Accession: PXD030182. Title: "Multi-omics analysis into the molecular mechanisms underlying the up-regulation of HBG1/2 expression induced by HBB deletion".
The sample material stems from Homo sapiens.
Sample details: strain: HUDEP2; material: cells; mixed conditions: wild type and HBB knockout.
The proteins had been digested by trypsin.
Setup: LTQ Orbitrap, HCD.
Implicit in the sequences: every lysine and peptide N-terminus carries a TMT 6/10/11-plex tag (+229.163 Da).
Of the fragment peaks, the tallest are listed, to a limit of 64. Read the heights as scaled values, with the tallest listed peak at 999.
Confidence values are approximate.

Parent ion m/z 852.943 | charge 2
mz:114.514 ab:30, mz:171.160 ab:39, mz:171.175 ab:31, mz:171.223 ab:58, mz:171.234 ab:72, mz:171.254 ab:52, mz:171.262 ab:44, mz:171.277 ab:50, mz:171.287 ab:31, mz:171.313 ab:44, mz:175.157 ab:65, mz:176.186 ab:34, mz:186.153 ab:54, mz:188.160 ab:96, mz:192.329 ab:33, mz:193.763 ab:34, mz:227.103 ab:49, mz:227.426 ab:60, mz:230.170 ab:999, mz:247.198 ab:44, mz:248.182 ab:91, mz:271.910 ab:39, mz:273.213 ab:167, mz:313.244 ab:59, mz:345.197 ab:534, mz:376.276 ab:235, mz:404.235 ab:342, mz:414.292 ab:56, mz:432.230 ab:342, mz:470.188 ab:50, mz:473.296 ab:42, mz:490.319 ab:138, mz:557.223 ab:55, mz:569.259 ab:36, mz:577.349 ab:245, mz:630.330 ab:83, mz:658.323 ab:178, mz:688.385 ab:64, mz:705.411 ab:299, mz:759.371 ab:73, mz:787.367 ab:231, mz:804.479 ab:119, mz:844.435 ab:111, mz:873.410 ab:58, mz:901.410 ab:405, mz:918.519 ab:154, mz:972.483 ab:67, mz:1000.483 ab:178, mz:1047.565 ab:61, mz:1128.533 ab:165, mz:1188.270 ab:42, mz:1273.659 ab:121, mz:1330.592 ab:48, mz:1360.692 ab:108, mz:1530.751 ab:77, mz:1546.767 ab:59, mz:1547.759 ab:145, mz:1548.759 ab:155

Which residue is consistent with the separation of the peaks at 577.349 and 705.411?
The step is 128.062; glutamine (Q) has residue mass 128.059 and matches it.

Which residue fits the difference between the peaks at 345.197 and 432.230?
A gap of 87.033 fits serine (S), residue mass 87.032.

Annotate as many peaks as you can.
int PE = 227.103, cleaved tag = 230.170, b1+ = 345.197, y1+ = 376.276, a2+ = 404.235, b2+ = 432.230, int PEEN = 470.188, y2-NH3+ = 473.296, y2+ = 490.319, int PEENV = 569.259, y3+ = 577.349, a4+ = 630.330, b4+ = 658.323, y4-NH3+ = 688.385, y4+ = 705.411, a5+ = 759.371, b5+ = 787.367, y5+ = 804.479, p-NH3++ = 844.435, a6+ = 873.410, b6+ = 901.410, y6+ = 918.519, a7+ = 972.483, b7+ = 1000.483, y7+ = 1047.565, b8+ = 1128.533, y9+ = 1273.659, y10+ = 1360.692

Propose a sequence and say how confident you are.
DSPEENVQSNK (0.99)

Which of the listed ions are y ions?
y1, y2, y3, y4, y5, y6, y7, y9 and y10.